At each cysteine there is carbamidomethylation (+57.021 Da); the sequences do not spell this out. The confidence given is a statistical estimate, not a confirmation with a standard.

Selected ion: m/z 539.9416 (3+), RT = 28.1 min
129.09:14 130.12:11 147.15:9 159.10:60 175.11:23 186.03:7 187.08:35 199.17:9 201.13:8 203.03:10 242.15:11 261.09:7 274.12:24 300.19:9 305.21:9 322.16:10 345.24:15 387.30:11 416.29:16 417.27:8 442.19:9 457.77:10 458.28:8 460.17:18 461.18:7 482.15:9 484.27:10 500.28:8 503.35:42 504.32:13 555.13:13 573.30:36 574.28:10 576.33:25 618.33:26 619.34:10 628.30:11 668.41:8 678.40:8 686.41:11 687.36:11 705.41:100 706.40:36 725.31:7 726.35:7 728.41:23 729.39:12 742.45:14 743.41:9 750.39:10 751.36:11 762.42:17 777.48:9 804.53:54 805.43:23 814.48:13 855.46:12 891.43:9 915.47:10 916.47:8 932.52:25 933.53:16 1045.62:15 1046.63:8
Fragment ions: 175.11 y1, 345.24 y3, 416.29 y4, 503.35 y5, 618.33 y6, 705.41 y7, 804.53 y8, 932.52 y9, 1045.62 y10, 187.08 b2, 274.12 b3, 460.17 b5, 573.30 b6, 686.41 b7, 814.48 b8, 687.36 y7-H2O, 915.47 y9-NH3, 442.19 b5-H2O, 668.41 b7-H2O, 628.30 b13-H2O^2, 159.10 a2, 461.18 b5 isotope, 504.32 y5 isotope, 574.28 b6 isotope, 619.34 y6 isotope, 706.40 y7 isotope, 805.43 y8 isotope, 933.53 y9 isotope, 1046.63 y10 isotope
Candidate peptides:
1. DASGEIIQVSDSAGIR | confident, 99%
Calculated mass: 1616.8006 Da
Protein's organism: Nitrosopumilus maritimus
Measured neutral mass: 1616.803 Da
Order taken from the database: D1-A2, G4-E5, G14-I15

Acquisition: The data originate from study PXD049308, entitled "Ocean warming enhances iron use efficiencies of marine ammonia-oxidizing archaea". Species of origin: Nitrosopumilus maritimus SCM1. Experimental condition: strain: SCM1; material: whole cells; medium: trace metal clean medium with 1 mM ammonia. Enzyme used for proteolysis: trypsin. Source instrument: Orbitrap Fusion. Fragment masses are of low resolution, good to about 0.5 m/z.